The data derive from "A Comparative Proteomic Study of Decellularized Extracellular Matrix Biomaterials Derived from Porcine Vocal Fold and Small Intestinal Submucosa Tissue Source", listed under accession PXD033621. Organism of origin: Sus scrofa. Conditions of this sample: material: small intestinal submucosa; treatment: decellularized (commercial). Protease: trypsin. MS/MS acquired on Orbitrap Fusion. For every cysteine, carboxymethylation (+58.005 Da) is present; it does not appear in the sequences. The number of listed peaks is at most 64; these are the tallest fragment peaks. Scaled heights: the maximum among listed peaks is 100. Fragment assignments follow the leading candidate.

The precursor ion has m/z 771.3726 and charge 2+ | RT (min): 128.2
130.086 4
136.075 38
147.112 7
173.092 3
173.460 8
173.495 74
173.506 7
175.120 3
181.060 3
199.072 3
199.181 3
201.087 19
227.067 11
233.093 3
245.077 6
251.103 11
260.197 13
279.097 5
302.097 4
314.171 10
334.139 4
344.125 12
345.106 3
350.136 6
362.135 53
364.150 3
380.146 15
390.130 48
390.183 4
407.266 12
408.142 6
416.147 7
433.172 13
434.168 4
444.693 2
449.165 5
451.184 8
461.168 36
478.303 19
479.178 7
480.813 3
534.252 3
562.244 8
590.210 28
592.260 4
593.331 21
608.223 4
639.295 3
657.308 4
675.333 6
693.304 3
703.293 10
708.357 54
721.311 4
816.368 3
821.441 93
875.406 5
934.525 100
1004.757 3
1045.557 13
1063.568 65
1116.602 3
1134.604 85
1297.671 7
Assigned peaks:
m/z 147.11: y1 +K
m/z 260.20: y2 +L
m/z 407.27: y3 +F
m/z 478.30: y4 +A
m/z 593.33: y5 +D
m/z 708.36: y6 +D
m/z 821.44: y7 +L
m/z 934.53: y8 +L
m/z 1063.57: y9 +E
m/z 1134.60: y10 +A
m/z 1297.67: y11 +Y
m/z 245.08: b2 +EN[Deamidated]
m/z 408.14: b3 +Y
m/z 479.18: b4 +A
m/z 608.22: b5 +E
m/z 721.31: b6 +L
m/z 130.09: y1-NH3
m/z 1045.56: y9-H2O
m/z 1116.60: y10-H2O
m/z 227.07: b2-H2O
m/z 390.13: b3-H2O
m/z 461.17: b4-H2O
m/z 590.21: b5-H2O
m/z 703.29: b6-H2O
m/z 380.15: a3
m/z 451.18: a4
m/z 173.09: internal AE-CO
m/z 201.09: internal AE
m/z 251.10: internal N[Deamidated]Y-CO
m/z 279.10: internal N[Deamidated]Y
m/z 302.10: internal DDA
m/z 314.17: internal AEL
m/z 334.14: internal DAF
m/z 350.14: internal N[Deamidated]YA
m/z 364.15: internal YAE
m/z 449.17: internal DDAF
m/z 136.08: imm Y
Assignment: EN[Deamidated]YAELLDDAFLK - very strong, 98%
Monoisotopic mass: 1540.7297 Da
Precursor error: +0.6 ppm
Matched intensity: 76%
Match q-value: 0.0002
Neutral mass: 1540.731 Da